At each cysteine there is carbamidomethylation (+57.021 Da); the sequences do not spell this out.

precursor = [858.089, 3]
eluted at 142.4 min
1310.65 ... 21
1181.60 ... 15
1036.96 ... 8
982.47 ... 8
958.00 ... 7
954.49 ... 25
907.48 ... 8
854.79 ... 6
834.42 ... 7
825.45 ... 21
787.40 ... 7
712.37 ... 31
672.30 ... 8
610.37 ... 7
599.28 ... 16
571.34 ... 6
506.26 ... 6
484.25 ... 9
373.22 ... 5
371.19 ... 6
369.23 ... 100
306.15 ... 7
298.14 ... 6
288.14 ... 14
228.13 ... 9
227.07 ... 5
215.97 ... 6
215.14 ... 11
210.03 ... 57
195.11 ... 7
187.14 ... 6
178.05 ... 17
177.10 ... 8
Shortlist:
#1 GFTIGLDSGSNNVEGGLEIIDDPPR: 0.90
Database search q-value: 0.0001; Residues whose order the peaks leave open: G1-T3, I4-V13, G15-L17, P23-R25
Fragment annotation: 369.23 -> y3 +PPR, 484.25 -> y4 +D, 599.28 -> y5 +D, 712.37 -> y6 +I, 825.45 -> y7 +I, 954.49 -> y8 +E, 1181.60 -> y11 +GGL, 1310.65 -> y12 +E, 306.15 -> b3 +GFT, 288.14 -> b3-H2O, 177.10 -> a2, 187.14 -> int(TI-CO), 195.11 -> int(PP), 215.14 -> int(TI), 228.13 -> int(GGL)

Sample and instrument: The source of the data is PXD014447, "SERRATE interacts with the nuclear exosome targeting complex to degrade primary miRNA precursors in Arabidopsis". Sample source (organism): Arabidopsis thaliana. Digestion was done with trypsin. Mass spectrometer: Q Exactive.